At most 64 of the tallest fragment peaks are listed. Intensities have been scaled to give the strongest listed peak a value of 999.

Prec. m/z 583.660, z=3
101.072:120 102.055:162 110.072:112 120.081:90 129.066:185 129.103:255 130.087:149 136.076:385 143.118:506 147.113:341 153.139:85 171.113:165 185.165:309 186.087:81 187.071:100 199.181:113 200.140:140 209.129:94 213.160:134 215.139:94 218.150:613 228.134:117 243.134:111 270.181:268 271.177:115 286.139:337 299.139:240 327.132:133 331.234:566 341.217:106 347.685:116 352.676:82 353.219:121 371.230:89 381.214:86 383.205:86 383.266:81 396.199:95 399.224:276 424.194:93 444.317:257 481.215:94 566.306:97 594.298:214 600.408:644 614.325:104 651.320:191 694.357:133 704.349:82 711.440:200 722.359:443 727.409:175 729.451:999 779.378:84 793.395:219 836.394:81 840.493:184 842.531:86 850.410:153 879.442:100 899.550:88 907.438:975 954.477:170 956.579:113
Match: GATGHGLGAAGGIEGVIIAK
Probability correct: 0.99
Molecular formula: C76H129N23O24 | Explained intensity: 79% | Bonds covered: 15 of 19 | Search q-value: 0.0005 | Order not fixed by the main ion series: G1-A2, T3-H5, G15-V16
Marked peaks: 101.072 [a2], 102.055 [immonium E], 110.072 [immonium H], 129.066 [b2], 129.103 [y1-H2O], 130.087 [y1-NH3], 143.118 [GL-CO internal], 147.113 [y1], 171.113 [GL internal], 185.165 [VI-CO internal], 186.087 [AGG internal], 187.071 [EG internal], 200.140 [y2-H2O], 213.160 [VI internal], 215.139 [IE-CO internal], 218.150 [y2], 228.134 [GLG internal], 243.134 [IE internal], 270.181 [GVI internal], 286.139 [EGV internal], 331.234 [y3], 352.676 [b9-H2O++], 383.266 [GVII internal], 396.199 [a5], 399.224 [IEGV internal], 424.194 [b5], 444.317 [y4], 481.215 [b6], 566.306 [a7], 594.298 [b7], 600.408 [y6], 651.320 [b8], 704.349 [b9-H2O], 711.440 [y7-H2O], 722.359 [b9], 729.451 [y7], 793.395 [b10], 842.531 [y8], 850.410 [b11], 879.442 [a12], 899.550 [y9], 907.438 [b12], 956.579 [y10]

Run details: Proteins were cut into peptides with trypsin. Measured on Q Exactive HF (HCD).